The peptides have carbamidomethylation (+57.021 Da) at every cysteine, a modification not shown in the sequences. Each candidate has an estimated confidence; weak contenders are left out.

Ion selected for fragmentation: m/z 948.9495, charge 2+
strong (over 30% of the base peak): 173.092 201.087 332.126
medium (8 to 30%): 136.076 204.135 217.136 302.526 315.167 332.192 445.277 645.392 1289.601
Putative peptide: AEMLYDDDADLSIIQGK (90%)
Formula: C81H129N19O31S
Monoisotopic mass: 1895.8823 Da
Mass error: +1.2 ppm
Explained intensity: 90%
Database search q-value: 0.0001
Stretches of unproven order: A1-E2, L4-L11, S12-I13, G16-K17
Annotated peaks:
136.08,imm. Y
173.09,a2
201.09,b2
204.14,y2
315.17,y3-17
332.13,b3
332.19,y3
445.28,y4
645.39,y6

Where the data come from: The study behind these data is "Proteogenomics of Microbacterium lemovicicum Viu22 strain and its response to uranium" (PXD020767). The sample analysed here came from Microbacterium sp. LEw-1055. The proteins underwent trypsin digestion. Spectra were acquired on Q Exactive HF.